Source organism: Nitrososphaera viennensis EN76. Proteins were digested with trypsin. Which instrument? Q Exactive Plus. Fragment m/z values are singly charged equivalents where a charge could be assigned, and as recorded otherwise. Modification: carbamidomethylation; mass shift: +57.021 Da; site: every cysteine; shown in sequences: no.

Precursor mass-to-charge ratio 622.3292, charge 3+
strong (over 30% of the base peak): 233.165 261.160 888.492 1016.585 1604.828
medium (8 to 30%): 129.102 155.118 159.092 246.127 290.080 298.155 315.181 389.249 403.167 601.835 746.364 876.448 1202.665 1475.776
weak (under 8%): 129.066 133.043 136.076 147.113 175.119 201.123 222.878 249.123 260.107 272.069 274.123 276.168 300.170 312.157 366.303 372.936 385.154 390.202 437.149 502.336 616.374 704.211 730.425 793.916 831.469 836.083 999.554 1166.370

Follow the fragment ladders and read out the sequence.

The uncharged mass of the precursor at m/z 622.3292 (3+) is 1863.966 Da.

Take water plus a proton (19.018) as the start and read the y series from the C-terminus:
y1 175.119: +156.101 = R
y2 276.168: +101.049 = T
y3 389.249: +113.081 = L/I
y4 502.336: +113.087 = L/I
y5 616.374: +114.038 = N
y6 730.425: +114.051 = N
y7 831.469: +101.044 = T
y8 888.492: +57.023 = G
y9 1016.585: +128.093 = K
y10 1202.665: +186.080 = W
y12 1475.776: +273.111 = a gap that could be C(+57.02) + L/I, or S + W
y13 1604.828: +129.052 = E
The whole peptide (MH+) lies 260.15 above the last y ion, matching a gap that could be F + L/I

b fragments, read from the N-terminus, starting with one proton (1.007):
b2 261.160: +260.153 = a gap that could be F + L/I
b3 390.202: +129.042 = E

The steps fix [260.153]E[273.111]WKGTNNLLTR, where a mass stands for residues that they leave open. Read L as L or I.

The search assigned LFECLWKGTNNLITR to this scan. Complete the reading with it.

260.153 Da is LF, whose residues add up to 260.152.
273.111 Da is C(cam)L, whose residues add up to 273.115.
Peptide mass: 1863.967 Da (calculated).

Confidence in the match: high
Labelled peaks: 175.119: y1 +R; 276.168: y2 +T; 389.249: y3 +I; 502.336: y4 +L; 616.374: y5 +N; 730.425: y6 +N; 831.469: y7 +T; 888.492: y8 +G; 1016.585: y9 +K; 1202.665: y10 +W; 601.835: y10²⁺; 1475.776: y12 +CL; 1604.828: y13 +E; 876.448: y14²⁺ +F; 261.160: b2 +LF; 390.202: b3 +E; 999.554: y9-NH3; 793.916: y13-H2O²⁺; 233.165: a2; 246.127: internal CL-CO; 272.069: internal EC-H2O; 274.123: internal CL; 290.080: internal EC; 300.170: internal LW; 315.181: internal WK; 385.154: internal ECL-H2O; 403.167: internal ECL; 437.149: internal FEC; 133.043: imm C(cam); 159.092: imm W